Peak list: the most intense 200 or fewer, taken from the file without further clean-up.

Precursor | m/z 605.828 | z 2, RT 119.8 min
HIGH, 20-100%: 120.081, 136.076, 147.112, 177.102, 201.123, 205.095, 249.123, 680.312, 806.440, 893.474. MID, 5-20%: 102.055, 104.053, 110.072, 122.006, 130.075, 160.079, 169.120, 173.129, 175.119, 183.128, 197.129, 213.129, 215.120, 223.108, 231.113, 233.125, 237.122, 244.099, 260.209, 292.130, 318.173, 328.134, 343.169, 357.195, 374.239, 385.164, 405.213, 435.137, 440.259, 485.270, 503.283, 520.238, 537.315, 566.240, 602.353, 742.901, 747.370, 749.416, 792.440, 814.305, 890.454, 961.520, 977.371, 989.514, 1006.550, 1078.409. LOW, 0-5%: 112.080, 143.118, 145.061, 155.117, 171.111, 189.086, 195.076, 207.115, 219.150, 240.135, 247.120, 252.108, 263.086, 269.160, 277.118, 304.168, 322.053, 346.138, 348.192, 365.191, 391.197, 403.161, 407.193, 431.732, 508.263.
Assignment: GFISGFVENIK (prob. 0.99)
Theoretical neutral mass: 1209.6394 Da | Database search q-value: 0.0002 | Protein's organism: Gallus gallus | Observed mass: 1209.641 Da | Residues whose order the peaks leave open: G1-F2, N9-I10
Assignments: 120.081 imm F, 893.474 y8, 177.102 a2, 205.095 b2, 806.440 y7, 201.123 internal-IS, 147.112 y1, 374.239 y3, 503.283 y4, 292.130 internal-SGF, 173.129 internal-IS-CO, 602.353 y5, 1006.550 y9, 102.055 imm E, 989.514 y9-NH3, 485.270 y4-H2O, 749.416 y6, 405.213 b4, 391.197 internal-SGFV, 348.192 internal-FIS, 145.061 internal-SG

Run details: The material is from Gallus gallus. Conditions of this sample: strain: specific-pathogen-free White Leghorn; material: spleen; time: 4 days post-infection. Enzyme used for proteolysis: trypsin. The peptides were measured on Q Exactive.